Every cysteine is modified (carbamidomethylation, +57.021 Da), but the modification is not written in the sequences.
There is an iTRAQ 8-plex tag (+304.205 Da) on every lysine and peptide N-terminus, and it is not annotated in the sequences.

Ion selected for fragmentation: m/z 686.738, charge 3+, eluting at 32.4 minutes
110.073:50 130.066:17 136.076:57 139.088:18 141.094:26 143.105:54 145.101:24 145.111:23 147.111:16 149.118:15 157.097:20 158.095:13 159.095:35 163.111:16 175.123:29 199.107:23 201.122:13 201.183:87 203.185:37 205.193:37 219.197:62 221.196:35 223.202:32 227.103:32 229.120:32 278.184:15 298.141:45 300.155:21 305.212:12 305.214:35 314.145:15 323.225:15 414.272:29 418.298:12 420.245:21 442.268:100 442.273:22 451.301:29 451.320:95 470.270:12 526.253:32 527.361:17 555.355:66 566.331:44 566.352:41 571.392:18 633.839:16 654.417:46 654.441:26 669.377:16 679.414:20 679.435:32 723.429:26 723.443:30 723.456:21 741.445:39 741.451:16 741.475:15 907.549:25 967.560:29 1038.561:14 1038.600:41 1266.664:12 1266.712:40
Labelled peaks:
451.320	y1
566.352	y2
679.435	y3
907.549	y5
442.273	b1
555.355	b2
278.184	b2++
654.417	b3
741.451	b4
967.560	b6
1038.600	b7
1266.712	b9
723.443	b4-H2O
414.272	a1
527.361	a2
298.141	internal-PEA
526.253	internal-PEALD
110.073	H immonium
305.214	tag ion
Plausible peptides:
1) HLVSPEALDLLDK	99%
Bond coverage: 11 of 12 | Protein match: Casein kinase II subunit alpha (CSNK2A2, A0ABI7W116) | Location: 310-322 | Organism: Felis catus | Order not shown by the fragments: P5-E6

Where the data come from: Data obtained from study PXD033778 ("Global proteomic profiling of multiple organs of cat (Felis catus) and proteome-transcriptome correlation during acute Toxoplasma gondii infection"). The sample comes from Felis catus. The sample: time: 7 days post-infection. Digestion: trypsin. Data acquired on TripleTOF 5600.